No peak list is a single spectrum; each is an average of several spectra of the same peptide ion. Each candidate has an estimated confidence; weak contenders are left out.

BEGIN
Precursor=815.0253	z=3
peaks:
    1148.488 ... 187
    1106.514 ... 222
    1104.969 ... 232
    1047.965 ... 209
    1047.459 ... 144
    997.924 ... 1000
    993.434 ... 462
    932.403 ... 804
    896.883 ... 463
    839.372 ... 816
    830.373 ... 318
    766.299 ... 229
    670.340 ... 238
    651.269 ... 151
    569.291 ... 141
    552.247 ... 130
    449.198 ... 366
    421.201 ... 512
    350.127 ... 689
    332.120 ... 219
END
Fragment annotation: 332.120 (b3-H2O), 350.127 (b3), 421.201 (a4), 449.198 (b4), 569.291 (y5), 651.269 (b6), 670.340 (y6), 766.299 (b7), 830.373 (y7), 839.372 (y14^2), 896.883 (y15^2), 932.403 (y16^2), 993.434 (y8), 997.924 (y17^2), 1047.459 (y18^2), 1047.965 (y18^2 M+1), 1104.969 (y19^2), 1106.514 (y9), 1148.488 (y20^2)
Candidates, best first:
1. FSDVMADPDIDMLYC[Carbamidomethyl]THLDGK [0.99]
Modified residues: carbamidomethylation on C15 | Elemental formula: C105H159N25O36S3

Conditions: Sample species: Zea mays. Fragmentation: CID.